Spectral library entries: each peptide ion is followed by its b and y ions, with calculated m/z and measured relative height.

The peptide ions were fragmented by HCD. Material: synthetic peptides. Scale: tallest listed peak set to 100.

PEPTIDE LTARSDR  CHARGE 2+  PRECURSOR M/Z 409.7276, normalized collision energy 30
<peaks>
175.119(100) (y1+)
215.139(12) (b2+)
290.146(1) (y2+)
302.662(6) (y5++)
353.186(10) (y6++)
377.178(10) (y3+)
442.277(1) (b4+)
604.316(1) (y5+)
644.336(51) (b6+)
</peaks>

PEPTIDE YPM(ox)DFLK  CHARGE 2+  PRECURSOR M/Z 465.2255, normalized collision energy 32
<peaks>
147.113(18) (y1+)
260.197(4) (y2+)
261.123(4) (b2+)
335.167(1) (y5++)
383.694(100) (y6++)
407.265(9) (y3+)
408.159(1) (b3+)
522.292(8) (y4+)
523.186(2) (b4+)
669.328(14) (y5+)
670.254(1) (b5+)
766.380(24) (y6+)
783.338(1) (b6+)
</peaks>

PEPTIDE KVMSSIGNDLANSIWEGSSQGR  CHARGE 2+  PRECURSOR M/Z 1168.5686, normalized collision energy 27
<peaks>
359.211(19) (b3+)
360.199(14) (y3+)
534.263(16) (y5+)
591.284(82) (y6+)
646.359(32) (b6+)
720.327(57) (y7+)
817.424(26) (b8+)
906.406(100) (y8+)
932.451(45) (b9+)
1019.490(36) (y9+)
1045.535(23) (b10+)
1104.521(23) (y21++)
1106.522(26) (y10+)
1116.572(25) (b11+)
1220.565(54) (y11+)
1291.603(67) (y12+)
1404.687(59) (y13+)
1430.731(39) (b14+)
1519.714(22) (y14+)
1616.810(17) (b15+)
1633.756(23) (y15+)
1690.778(89) (y16+)
1745.853(19) (b16+)
1803.862(27) (y17+)
</peaks>

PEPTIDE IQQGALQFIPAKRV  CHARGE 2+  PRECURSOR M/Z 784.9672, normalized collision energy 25
<peaks>
242.150(31) (b2+)
274.187(9) (y2+)
370.208(15) (b3+)
402.282(3) (y3+)
427.230(4) (b4+)
473.319(4) (y4+)
498.267(14) (b5+)
570.372(100) (y5+)
600.367(6) (y11++)
611.351(11) (b6+)
664.396(56) (y12++)
683.456(19) (y6+)
726.428(8) (b13++)
728.425(19) (y13++)
739.410(9) (b7+)
830.525(28) (y7+)
886.478(14) (b8+)
958.583(30) (y8+)
999.562(21) (b9+)
1071.667(21) (y9+)
1142.704(7) (y10+)
1199.726(21) (y11+)
1295.747(1) (b12+)
1327.784(24) (y12+)
</peaks>

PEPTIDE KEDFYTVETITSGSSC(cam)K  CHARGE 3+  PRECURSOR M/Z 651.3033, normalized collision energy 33
<peaks>
147.113(8) (y1+)
258.145(2) (b2+)
307.143(18) (y2+)
363.658(1) (y7++)
373.172(5) (b3+)
392.679(2) (b6++)
394.175(15) (y3+)
481.208(12) (y4+)
506.735(1) (b8++)
520.240(10) (b4+)
538.229(42) (y5+)
557.259(4) (b9++)
625.261(54) (y6+)
664.324(1) (b11++)
683.304(14) (b5+)
726.309(100) (y7+)
784.351(23) (b6+)
823.383(1) (b15++)
839.393(18) (y8+)
883.420(25) (b7+)
940.440(14) (y9+)
1012.462(18) (b8+)
1069.483(9) (y10+)
1113.510(14) (b9+)
</peaks>

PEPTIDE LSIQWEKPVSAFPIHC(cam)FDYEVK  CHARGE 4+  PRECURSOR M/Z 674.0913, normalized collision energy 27
<peaks>
147.113(16) (y1+)
201.123(46) (b2+)
246.181(33) (y2+)
314.207(3) (b3+)
375.224(2) (y3+)
436.541(1) (y10+++)
442.266(12) (b4+)
480.710(1) (y7++)
485.564(1) (y11+++)
491.771(2) (b8++)
538.287(18) (y4+)
549.240(28) (y8++)
603.627(23) (y15+++)
605.782(2) (y9++)
628.345(5) (b5+)
646.326(19) (y16+++)
653.314(4) (y5+)
654.308(50) (y10++)
689.340(7) (y17+++)
719.359(1) (b18+++)
727.842(19) (y11++)
751.366(81) (y18+++)
757.388(6) (b6+)
763.361(8) (y12++)
794.053(61) (y19+++)
800.383(8) (y6+)
806.877(45) (y13++)
831.747(68) (y20+++)
856.411(12) (y14++)
860.758(100) (y21+++)
867.472(1) (b15++)
885.483(4) (b7+)
904.937(67) (y15++)
960.413(21) (y7+)
968.985(11) (y16++)
1033.506(8) (y17++)
1097.472(16) (y8+)
1126.546(11) (y18++)
1160.067(2) (b19++)
1210.556(3) (y9+)
1307.609(20) (y10+)
1386.742(1) (b12+)
1454.677(2) (y11+)
1483.794(2) (b13+)
</peaks>

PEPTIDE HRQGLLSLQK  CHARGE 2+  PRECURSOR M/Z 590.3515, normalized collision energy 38
<peaks>
147.113(100) (y1+)
275.171(16) (y2+)
294.167(18) (b2+)
296.669(26) (b5++)
353.211(31) (b6++)
396.727(55) (b7++)
479.247(12) (b4+)
592.331(40) (b5+)
705.415(26) (b6+)
792.448(34) (b7+)
1033.590(13) (b9+)
</peaks>

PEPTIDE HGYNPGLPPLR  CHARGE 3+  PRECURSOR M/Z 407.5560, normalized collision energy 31
<peaks>
175.119(12) (y1+)
193.132(2) (y3++)
195.088(6) (b2+)
236.601(1) (b4++)
241.658(24) (y4++)
285.127(3) (b5++)
288.203(2) (y2+)
313.638(2) (b6++)
358.151(6) (b3+)
375.237(1) (y7++)
385.256(28) (y3+)
472.194(71) (b4+)
482.309(100) (y4+)
595.393(7) (y5+)
626.268(35) (b6+)
652.414(4) (y6+)
739.352(2) (b7+)
</peaks>